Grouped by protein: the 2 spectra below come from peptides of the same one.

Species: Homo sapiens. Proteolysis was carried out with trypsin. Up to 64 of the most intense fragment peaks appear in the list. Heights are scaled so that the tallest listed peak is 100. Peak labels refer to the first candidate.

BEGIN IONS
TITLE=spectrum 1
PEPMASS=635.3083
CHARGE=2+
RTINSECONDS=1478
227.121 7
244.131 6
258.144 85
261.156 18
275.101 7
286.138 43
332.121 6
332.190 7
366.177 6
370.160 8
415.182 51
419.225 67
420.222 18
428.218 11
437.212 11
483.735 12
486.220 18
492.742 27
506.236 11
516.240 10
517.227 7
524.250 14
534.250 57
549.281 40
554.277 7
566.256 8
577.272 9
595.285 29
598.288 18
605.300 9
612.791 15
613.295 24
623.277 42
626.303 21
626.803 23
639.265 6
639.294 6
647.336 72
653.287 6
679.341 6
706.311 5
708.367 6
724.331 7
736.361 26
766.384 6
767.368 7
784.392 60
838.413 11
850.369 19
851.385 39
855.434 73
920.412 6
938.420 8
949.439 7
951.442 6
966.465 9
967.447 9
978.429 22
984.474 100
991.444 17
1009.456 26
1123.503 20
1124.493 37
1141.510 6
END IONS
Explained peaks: 244.131 = y2-17; 258.144 = a2; 261.156 = y2; 286.138 = b2; 332.190 = y3; 366.177 = int. HID; 415.182 = b3; 419.225 = y4; 428.218 = y8^2; 437.212 = int. AHID; 483.735 = y9-18^2; 486.220 = b4; 492.742 = y9^2; 516.240 = y5-18; 517.227 = y5-17; 534.250 = y5; 549.281 = y10^2; 595.285 = a5; 623.277 = b5; 626.303 = precursor-18^2; 626.803 = precursor-18^2 13C; 647.336 = y6; 708.367 = a6; 736.361 = b6; 766.384 = y7-18; 767.368 = y7-17; 784.392 = y7; 838.413 = y8-17; 851.385 = b7; 855.434 = y8; 920.412 = b8-18; 938.420 = b8; 966.465 = y9-18; 967.447 = y9-17; 984.474 = y9; 991.444 = b9-18; 1009.456 = b9; 1123.503 = b10
Putative peptide: (+57.02)-DLEAHIDSANK (confidence 90%)

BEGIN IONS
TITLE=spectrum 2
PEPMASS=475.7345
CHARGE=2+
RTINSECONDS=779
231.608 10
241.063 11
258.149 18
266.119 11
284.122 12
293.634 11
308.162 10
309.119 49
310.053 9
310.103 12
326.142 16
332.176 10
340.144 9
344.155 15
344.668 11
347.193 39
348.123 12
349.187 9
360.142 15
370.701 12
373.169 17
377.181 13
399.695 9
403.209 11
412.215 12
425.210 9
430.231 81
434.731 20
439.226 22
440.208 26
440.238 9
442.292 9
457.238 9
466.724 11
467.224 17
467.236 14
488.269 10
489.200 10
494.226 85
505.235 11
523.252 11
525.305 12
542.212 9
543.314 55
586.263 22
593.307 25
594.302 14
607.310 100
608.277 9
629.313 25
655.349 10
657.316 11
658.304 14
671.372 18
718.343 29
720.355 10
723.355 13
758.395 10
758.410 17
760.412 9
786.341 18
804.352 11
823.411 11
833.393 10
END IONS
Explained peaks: 326.142 = b3-18; 344.155 = b3; 347.193 = y3; 348.123 = int. M(+15.99)AE; 430.231 = y4-64; 439.226 = b4-18; 440.208 = b4-17; 457.238 = b4; 466.724 = precursor-18^2; 467.224 = precursor-17^2; 494.226 = y4; 543.314 = y5-64; 586.263 = b5-18; 607.310 = y5; 671.372 = y6-64; 718.343 = y6-17; 786.341 = b7-18; 804.352 = b7
Putative peptide: QSQLM(+15.99)AEK (confidence 98%)

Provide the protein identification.
Myosin-9 (MYH9, P35579).